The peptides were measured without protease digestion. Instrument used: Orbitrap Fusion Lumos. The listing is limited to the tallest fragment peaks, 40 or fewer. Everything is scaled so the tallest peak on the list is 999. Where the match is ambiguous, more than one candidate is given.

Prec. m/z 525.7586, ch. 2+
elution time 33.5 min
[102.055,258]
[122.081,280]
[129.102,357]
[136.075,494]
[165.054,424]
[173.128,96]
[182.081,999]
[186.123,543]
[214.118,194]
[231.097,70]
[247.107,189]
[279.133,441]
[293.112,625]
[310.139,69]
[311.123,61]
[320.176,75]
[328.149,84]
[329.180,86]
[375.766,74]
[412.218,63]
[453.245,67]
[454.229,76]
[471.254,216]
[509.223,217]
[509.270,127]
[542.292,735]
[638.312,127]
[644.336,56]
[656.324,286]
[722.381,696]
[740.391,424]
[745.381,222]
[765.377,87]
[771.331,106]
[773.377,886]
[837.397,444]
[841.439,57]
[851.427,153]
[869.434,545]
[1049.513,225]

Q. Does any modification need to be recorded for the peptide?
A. None to report.

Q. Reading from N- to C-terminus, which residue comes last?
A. Tyrosine (Y).

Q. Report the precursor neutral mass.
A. It is 1049.503 Da, since (m/z − 1.00728) × 2 gives that value.

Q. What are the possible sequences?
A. NVKEAPTEY
P(correct): 99%
Lower-ranked matches: none

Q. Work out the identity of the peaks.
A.
102.06	imm. E
136.08	imm. Y
182.08	y1
186.12	a2
214.12	b2
231.10	int TE
293.11	y2-H2O
310.14	int PTE-H2O
311.12	y2
320.18	b6^2
328.15	int PTE
329.18	int KEA
453.25	b4-H2O
454.23	b4-NH3
471.25	b4
509.22	y4
542.29	b5
722.38	b7-H2O
740.39	b7
837.40	y7
841.44	a8
851.43	b8-H2O
869.43	b8

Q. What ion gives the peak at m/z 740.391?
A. mz=740.391; ion=b7; description=the first 7 residues (NVKEAPT), charge 1+

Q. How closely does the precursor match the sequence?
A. By calculation the m/z is 525.7587, which means an error of -0.3 ppm.

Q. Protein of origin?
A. B- and T-lymphocyte attenuator (BTLA, Q7Z6A9, Homo sapiens), residues 274 to 282.